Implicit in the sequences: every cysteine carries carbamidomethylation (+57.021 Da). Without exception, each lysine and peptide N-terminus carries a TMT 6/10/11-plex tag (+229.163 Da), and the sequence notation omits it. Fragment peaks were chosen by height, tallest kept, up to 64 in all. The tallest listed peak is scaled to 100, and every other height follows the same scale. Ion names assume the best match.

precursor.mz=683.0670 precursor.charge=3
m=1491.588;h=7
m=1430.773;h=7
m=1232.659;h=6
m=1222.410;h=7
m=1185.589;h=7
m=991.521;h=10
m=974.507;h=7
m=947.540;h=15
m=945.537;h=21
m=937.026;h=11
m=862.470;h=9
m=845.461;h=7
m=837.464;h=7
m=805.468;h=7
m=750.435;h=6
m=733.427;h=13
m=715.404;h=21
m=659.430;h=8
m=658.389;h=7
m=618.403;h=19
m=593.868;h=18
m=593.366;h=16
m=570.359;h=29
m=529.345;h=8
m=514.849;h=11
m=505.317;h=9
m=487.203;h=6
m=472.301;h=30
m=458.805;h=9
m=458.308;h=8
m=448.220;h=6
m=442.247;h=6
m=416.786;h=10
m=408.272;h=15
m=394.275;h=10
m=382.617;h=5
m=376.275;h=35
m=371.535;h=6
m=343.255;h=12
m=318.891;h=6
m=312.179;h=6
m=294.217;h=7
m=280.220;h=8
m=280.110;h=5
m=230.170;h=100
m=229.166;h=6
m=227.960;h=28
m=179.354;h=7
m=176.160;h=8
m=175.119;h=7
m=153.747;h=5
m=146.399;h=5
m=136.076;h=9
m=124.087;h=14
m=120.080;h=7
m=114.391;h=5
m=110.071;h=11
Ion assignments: intact tag = 230.17 | b1++ = 294.22 | y1 = 376.28 | b3++ = 408.27 | b4++ = 472.30 | int. IEED = 487.20 | y2 = 505.32 | b6++ = 593.37 | b6++ iso1 = 593.87 | y3 = 618.40 | b8++ = 715.40 | y4 = 733.43 | y5 = 862.47 | y6 = 991.52 | y8 = 1232.66
First choice: KVQ[+0.9840]QIEEDLEK 0.95
Formula: C82[13C]12H158N17[15N]3O29
Error: -1.2 ppm
Explained intensity: 45%
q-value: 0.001
Taxon: Drosophila melanogaster
Residues the ladder does not order: V2-Q3

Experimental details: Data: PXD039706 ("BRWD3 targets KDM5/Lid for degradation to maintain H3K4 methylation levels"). This one is from Drosophila melanogaster. Experimental condition: material: embryos; time: 18-24 h after egg laying; extract: anti-HA immunoprecipitation; mixed conditions: BRWD3-HA IP and Oregon-R control IP, 3 replicates each. Cleavage enzyme: trypsin. Acquisition details: instrument Orbitrap Fusion, fragmentation HCD.